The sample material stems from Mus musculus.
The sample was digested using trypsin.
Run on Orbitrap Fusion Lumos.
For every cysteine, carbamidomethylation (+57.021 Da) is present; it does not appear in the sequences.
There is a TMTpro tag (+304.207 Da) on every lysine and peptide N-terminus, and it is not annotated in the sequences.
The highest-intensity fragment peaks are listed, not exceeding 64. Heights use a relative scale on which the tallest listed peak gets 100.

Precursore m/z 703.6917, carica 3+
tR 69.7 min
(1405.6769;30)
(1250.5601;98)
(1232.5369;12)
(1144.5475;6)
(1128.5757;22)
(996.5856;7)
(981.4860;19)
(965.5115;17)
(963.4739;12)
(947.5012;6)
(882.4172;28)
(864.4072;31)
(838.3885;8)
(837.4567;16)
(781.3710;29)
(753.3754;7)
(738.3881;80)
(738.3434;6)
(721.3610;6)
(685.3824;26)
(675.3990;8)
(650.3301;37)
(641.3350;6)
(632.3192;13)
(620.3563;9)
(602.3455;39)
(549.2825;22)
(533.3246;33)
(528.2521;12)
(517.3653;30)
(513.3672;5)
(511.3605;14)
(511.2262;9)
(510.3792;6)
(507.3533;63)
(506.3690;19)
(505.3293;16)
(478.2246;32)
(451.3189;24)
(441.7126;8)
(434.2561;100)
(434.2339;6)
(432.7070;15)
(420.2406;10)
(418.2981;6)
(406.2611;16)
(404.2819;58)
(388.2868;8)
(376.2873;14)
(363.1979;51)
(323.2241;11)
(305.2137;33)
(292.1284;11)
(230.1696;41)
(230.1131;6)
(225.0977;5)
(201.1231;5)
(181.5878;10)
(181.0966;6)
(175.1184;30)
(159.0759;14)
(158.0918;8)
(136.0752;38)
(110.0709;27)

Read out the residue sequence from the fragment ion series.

Converting the precursor at m/z 703.6917 (3+) to neutral mass gives 2108.053 Da.

Here is the y series, read from the C-terminus and starting from water plus a proton (19.018):
y1 175.1184: +156.1006 = R
y 528.2521: +353.1337 = an open gap
y 641.3350: +113.0829 = L/I
y 738.3881: +97.0531 = P
y 837.4567: +99.0686 = V
y 965.5115: +128.0548 = Q
y 1128.5757: +163.0642 = Y
Difference between MH+ and the last y ion: 980.48 = an open gap

The b ions, taken from the N-terminus, build up from a proton (1.007):
b1 420.2406: +419.2333 = D with the terminal +304.21
b2 549.2825: +129.0419 = E
b3 650.3301: +101.0476 = T
b4 781.3710: +131.0409 = M
b5 882.4172: +101.0462 = T
b6 981.4860: +99.0688 = V
b7 1144.5475: +163.0615 = Y

These steps get as far as DETMTVYQVPL[gap 353.1337]R, leaving the gaps open. Mass does not tell L from I, so L stands for either.

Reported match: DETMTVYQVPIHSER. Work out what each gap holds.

353.1337 = HSE (calculated 353.134)
Peptide mass: 2108.053 Da (calculated).

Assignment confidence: 0.99
Fragment ions: 110.07 (immonium H); 136.08 (immonium Y); 158.09 (y_1-NH3); 175.12 (y_1); 305.21 (whole tag); 420.24 (b_1); 511.23 (y_4-NH3); 528.25 (y_4); 549.28 (b_2); 632.32 (b_3-H2O); 641.34 (y_5); 650.33 (b_3); 721.36 (y_6-NH3); 738.39 (y_6); 753.38 (a_4); 781.37 (b_4); 837.46 (y_7); 864.41 (b_5-H2O); 882.42 (b_5); 947.50 (y_8-H2O); 963.47 (b_6-H2O); 965.51 (y_8); 981.49 (b_6); 1128.58 (y_9); 1144.55 (b_7)